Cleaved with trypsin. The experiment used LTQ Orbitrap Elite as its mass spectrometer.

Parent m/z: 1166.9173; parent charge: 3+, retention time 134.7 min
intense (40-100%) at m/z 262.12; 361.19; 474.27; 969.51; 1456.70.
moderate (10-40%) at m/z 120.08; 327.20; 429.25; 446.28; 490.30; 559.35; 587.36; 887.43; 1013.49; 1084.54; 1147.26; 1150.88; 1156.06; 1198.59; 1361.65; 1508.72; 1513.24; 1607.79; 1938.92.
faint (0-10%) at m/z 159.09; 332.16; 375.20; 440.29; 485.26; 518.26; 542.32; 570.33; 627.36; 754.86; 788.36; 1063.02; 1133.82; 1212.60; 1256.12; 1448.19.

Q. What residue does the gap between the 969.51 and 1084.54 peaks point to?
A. Observed difference: 115.03. Matching residue: aspartate (D). Residue mass: 115.03.

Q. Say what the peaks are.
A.
m/z 490.30: y4
m/z 627.36: y5
m/z 969.51: y9
m/z 485.26: y9²⁺
m/z 1084.54: y10
m/z 1198.59: y11
m/z 1361.65: y12
m/z 1508.72: y13
m/z 754.86: y13²⁺
m/z 1607.79: y14
m/z 1938.92: y17
m/z 1013.49: y18²⁺
m/z 1063.02: y19²⁺
m/z 1156.06: y20²⁺
m/z 1212.60: y21²⁺
m/z 1256.12: y22²⁺
m/z 1456.70: y26²⁺
m/z 1513.24: y27²⁺
m/z 262.12: b2
m/z 361.19: b3
m/z 474.27: b4
m/z 587.36: b5
m/z 1448.19: y26-NH3²⁺
m/z 570.33: b5-NH3
m/z 446.28: a4
m/z 440.29: int NVLL
m/z 120.08: Imm-F
m/z 159.09: Imm-W

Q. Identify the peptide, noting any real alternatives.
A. FNVLLGTDQSLWVSPAYVFYNDPASSHPFVK
How sure: 99%

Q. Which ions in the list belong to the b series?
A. b2, b3, b4 and b5.